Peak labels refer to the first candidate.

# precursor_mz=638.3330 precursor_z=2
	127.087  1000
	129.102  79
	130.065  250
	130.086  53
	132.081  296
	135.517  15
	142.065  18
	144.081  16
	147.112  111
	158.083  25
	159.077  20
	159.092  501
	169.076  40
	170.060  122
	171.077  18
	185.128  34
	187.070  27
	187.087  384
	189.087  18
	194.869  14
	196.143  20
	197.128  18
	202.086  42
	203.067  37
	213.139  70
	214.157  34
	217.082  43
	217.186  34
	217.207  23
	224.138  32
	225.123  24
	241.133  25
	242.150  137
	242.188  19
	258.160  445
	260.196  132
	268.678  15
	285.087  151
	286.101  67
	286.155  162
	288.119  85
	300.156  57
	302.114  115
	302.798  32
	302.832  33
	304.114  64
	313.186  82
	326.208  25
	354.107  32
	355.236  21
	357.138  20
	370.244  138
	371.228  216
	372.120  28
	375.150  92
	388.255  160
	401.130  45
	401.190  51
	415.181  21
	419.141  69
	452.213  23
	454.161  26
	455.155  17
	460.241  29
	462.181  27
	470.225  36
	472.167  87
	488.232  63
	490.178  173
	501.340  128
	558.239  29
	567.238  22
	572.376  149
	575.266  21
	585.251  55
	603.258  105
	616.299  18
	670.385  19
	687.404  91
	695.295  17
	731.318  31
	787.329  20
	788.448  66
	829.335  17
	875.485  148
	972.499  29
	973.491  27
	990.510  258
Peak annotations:
147.112,y1+ +K
260.196,y2+ +L
388.255,y3+ +Q
501.340,y4+ +L
572.376,y5+ +A
687.404,y6+ +D
788.448,y7+ +T
875.485,y8+ +S
990.510,y9+ +D
286.155,b2+ +VW
129.102,y1-H2O+
130.086,y1-NH3+
242.188,y2-H2O+
370.244,y3-H2O+
371.228,y3-NH3+
972.499,y9-H2O+
973.491,y9-NH3+
258.160,a2+
286.101,int(DST-H2O)
288.119,int(TDA)
300.156,int(DAL)
304.114,int(DST)
313.186,int(ALQ)
355.236,int(LQL)
375.150,int(STDA)
419.141,int(DSTD)
159.092,Imm-W
Best hit: VWDSTDALQLK
Est. probability: 99%
Modifications: none
Formula: C57H90N14O19
Bond coverage: 9 of 10
Protein: Dihydrolipoyl dehydrogenase (lpdA, B4F0Y6)
Protein's organism: Proteus mirabilis
Residues the ladder does not order: V1-W2

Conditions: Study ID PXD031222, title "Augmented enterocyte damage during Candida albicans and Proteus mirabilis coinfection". Species in the dataset: Candida albicans and Proteus mirabilis HI4320. Sample details: strain: HI4320; medium: KBM cell culture medium; treatment: none (unconditioned medium); time: 5 h. The protease used was trypsin. Spectra were acquired on Q Exactive HF.